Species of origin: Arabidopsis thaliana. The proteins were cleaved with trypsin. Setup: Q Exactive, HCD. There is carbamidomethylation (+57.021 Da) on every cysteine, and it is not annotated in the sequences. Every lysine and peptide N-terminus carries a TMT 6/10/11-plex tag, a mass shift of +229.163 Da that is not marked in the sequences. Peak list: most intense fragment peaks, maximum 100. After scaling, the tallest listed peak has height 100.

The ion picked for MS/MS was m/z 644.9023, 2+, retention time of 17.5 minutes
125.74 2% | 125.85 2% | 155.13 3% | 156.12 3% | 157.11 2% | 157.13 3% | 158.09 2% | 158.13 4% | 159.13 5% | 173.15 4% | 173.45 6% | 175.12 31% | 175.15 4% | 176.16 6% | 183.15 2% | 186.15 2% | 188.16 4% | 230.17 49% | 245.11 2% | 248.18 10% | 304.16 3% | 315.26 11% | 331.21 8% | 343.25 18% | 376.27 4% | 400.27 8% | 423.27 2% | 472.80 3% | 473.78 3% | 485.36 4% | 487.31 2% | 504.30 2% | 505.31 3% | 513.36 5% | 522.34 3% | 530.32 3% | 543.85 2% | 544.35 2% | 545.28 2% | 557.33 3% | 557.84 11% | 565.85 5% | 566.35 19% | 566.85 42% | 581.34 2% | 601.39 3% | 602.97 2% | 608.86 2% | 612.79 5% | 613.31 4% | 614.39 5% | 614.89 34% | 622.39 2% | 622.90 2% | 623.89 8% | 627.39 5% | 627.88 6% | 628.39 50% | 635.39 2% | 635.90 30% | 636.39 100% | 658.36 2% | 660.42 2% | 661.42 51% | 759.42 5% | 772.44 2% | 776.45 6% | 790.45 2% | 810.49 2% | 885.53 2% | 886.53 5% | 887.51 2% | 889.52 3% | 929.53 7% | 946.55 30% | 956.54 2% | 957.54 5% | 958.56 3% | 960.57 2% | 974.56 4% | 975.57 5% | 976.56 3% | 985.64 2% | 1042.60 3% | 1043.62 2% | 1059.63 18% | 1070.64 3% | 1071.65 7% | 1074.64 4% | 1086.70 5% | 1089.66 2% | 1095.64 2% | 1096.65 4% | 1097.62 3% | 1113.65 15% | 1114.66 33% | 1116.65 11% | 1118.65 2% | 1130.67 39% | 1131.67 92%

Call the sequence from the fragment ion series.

The precursor sits at m/z 644.9023 with charge 2+, so the neutral mass is 1287.790 Da.

Reading the y ions from the C-terminus, with water plus a proton (19.018) as the start:
y1 175.12: +156.10 = R
y2 304.16: +129.04 = E
y3 661.42: +357.26 = K(+229.16)
y4 776.45: +115.03 = D
y5 889.52: +113.07 = L/I
y6 946.55: +57.03 = G
Gap from the last y ion to MH+: 342.25 = L/I with the terminal +229.16

b ladder as read from the N-terminus, with a proton (1.007) as the base:
b1 343.25: +342.24 = L/I with the terminal +229.16
b2 400.27: +57.02 = G
b3 513.36: +113.09 = L/I
b4 628.39: +115.03 = D
b5 985.64: +357.25 = K(+229.16)
How far from the last b ion to MH+ minus water? 285.15 = possibly E + R, or V + W

The matching sequence is LGIDKER, which has a calculated mass of 1287.792 Da. Note that the steps do not separate L from I.

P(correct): 98%
Peak annotations:
175.12	y1 +R
304.16	y2 +E
661.42	y3 +K
776.45	y4 +D
889.52	y5 +I
946.55	y6 +G
473.78	y6++
343.25	b1 +L
400.27	b2 +G
513.36	b3 +I
628.39	b4 +D
985.64	b5 +K
557.84	b6++ +E
157.11	y1-H2O
158.09	y1-NH3
759.42	y4-NH3
929.53	y6-NH3
315.26	a1
635.90	precursor-H2O++
636.39	precursor-NH3++
230.17	tag ion